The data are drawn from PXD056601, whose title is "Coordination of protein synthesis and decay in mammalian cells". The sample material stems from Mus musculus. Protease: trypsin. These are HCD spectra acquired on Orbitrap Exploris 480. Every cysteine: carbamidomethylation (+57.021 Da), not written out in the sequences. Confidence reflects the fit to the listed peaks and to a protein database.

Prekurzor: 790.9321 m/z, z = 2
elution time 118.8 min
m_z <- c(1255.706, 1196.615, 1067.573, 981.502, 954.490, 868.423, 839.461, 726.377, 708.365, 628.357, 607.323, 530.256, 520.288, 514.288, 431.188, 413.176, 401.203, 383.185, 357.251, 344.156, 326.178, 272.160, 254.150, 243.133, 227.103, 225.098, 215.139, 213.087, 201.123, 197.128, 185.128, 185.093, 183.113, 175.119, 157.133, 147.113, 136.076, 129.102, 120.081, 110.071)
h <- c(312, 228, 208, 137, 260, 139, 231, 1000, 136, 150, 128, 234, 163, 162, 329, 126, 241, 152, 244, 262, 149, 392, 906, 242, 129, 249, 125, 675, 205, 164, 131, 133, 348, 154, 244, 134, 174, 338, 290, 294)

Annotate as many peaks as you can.
344.16: y(3) +HST, 431.19: y(4) +S, 530.26: y(5) +V, 726.38: y(7) +PV, 839.46: y(8) +I, 954.49: y(9) +D, 1067.57: y(10) +I, 1196.62: y(11) +E, 201.12: b(2) +LS, 272.16: b(3) +A, 514.29: b(5) +IE, 413.18: y(4)-18, 708.37: y(7)-18, 183.11: b(2)-18, 254.15: b(3)-18, 157.13: internal AI-28, 185.13: internal AI, 197.13: internal PV, 215.14: internal IE-28, 225.10: internal SH, 243.13: internal IE, 401.20: internal SAIE, 520.29: internal PVVSH, 607.32: internal PVVSHS, 110.07: immonium H

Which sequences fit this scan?
LSAIEIDIPVVSHST - very high, 99%

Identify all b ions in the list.
b2, b3 and b5.

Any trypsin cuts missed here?
The peptide contains none.

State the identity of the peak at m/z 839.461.
The signal at m/z 839.461 is annotated y(8): the last 8 residues (IPVVSHST), charge 1+.